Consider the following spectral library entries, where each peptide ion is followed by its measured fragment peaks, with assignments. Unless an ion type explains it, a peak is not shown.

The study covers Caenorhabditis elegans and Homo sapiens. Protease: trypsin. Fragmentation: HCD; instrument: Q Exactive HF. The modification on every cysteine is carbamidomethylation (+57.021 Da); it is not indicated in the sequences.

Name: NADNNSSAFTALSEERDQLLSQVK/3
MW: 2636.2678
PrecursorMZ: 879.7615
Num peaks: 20
186.0869 100 b2
246.1812 31 y2
283.1030 22 b3-H2O
301.1147 28 b3
374.2397 18 y3
461.2707 64 y4
512.1697 16 b5-NH3
772.9199 16 y13^2+
808.4350 27 y14^2+
858.9617 34 y15^2+
932.4932 55 y16^2+
968.0035 31 y17^2+
1011.5251 46 y18^2+
1055.0433 40 y19^2+
1055.5481 56 y19^2+ iso1
1112.0593 37 y20^2+
1160.5768 24 y21-NH3^2+
1169.0851 36 y21^2+
1226.6019 32 y22^2+
1431.7434 16 y12
Conf.: confident

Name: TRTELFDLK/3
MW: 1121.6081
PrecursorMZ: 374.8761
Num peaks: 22
84.0442 6 Imm-E-H2O
84.0806 13 Imm-K-NH3
86.0962 100 Imm-L/I
102.0549 5 Imm-E
120.0805 58 Imm-F
129.1020 19 y1-H2O
130.0861 17 y1-NH3
147.1125 24 y1
233.1638 12 internal LF-CO
235.1065 3 internal FD-CO
241.1291 5 b2-NH3
242.1851 3 y2-H2O
258.1576 6 b2
260.1965 30 y2
261.1576 2 internal LF
263.1014 5 internal FD
331.2086 4 a3
359.2018 3 b3
460.2509 6 a4
488.2440 15 b4
522.2912 7 y4
601.3238 4 b5
Conf.: confident